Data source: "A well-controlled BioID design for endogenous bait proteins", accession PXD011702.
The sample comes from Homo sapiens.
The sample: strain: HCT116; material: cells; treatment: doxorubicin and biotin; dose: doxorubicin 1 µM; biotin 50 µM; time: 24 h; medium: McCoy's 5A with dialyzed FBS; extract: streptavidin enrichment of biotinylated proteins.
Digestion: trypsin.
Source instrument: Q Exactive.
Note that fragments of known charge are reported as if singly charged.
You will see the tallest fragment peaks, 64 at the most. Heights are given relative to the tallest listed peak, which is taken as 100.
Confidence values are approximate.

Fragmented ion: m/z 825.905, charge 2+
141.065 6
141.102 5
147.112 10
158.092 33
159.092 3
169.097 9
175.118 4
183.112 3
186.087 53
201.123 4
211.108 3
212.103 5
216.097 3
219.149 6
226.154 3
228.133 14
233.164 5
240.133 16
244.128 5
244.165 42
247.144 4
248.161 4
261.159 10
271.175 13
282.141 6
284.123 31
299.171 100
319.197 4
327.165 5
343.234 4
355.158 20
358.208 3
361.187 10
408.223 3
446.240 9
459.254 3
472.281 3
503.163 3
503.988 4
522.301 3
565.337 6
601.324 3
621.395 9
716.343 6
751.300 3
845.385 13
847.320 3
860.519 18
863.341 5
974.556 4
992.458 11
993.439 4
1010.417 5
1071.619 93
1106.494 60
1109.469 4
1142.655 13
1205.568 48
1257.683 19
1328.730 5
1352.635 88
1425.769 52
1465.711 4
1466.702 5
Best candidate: NAIFVNFEDEEVPK
ID confidence: 99%
Matched intensity: 58%
Bonds covered: 12 of 13
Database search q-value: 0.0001
Source protein: General transcription factor 3C polypeptide 5 (GTF3C5, Q9Y5Q8)
Precursor neutral mass: 1649.795 Da
Order not fixed by the main ion series: N1-A2
Marked peaks: b3 299.171, y11 1352.635, y9 1106.494, b2 186.087, y10 1205.568, y2 244.165, a2 158.092, a3 271.175, y7 845.385, y8 992.458, internal-FVN 361.187, y1 147.112, internal-IF 261.159, b4 446.240, b3-NH3 282.141, internal-FV-CO 219.149, y6 716.343, y12+i 1466.702, internal-IF-CO 233.164, internal-FV 247.144, y12 1465.711, y3 343.234, y4 472.281, y2-H2O 226.154, y5 601.324, internal-EDEE 503.163